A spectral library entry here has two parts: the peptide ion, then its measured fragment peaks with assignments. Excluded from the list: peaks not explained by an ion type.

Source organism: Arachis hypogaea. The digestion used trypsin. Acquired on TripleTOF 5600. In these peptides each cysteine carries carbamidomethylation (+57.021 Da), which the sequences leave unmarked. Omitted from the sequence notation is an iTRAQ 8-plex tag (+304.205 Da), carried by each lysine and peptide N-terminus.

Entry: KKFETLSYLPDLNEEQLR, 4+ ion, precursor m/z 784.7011
[1113.555,100] y9
[136.077,25] imm(Y)
[901.462,22] y15-H2O²⁺
[213.088,21] internal PD
[901.482,21] y7
[1016.498,17] y8
[674.336,14] y5
[788.404,14] y6
[1747.078,14] b7
[175.118,12] y1
[416.265,11] y3
[305.211,10] whole tag
[1445.921,9] b4
[545.312,9] y4
[1892.132,9] b8-H2O
[185.093,7] internal PD-CO
[874.050,7] b7²⁺
[557.274,7] y9²⁺
[244.093,6] internal NE
[955.576,6] b8²⁺
[1660.038,6] b6
[1546.972,6] b5
[865.056,6] b7-H2O²⁺
[1730.064,5] b7-NH3
[326.171,5] internal LPD
[288.206,5] y2
[158.090,4] y1-NH3
[771.374,4] y6-NH3
[399.241,4] y3-NH3
Probability: 99%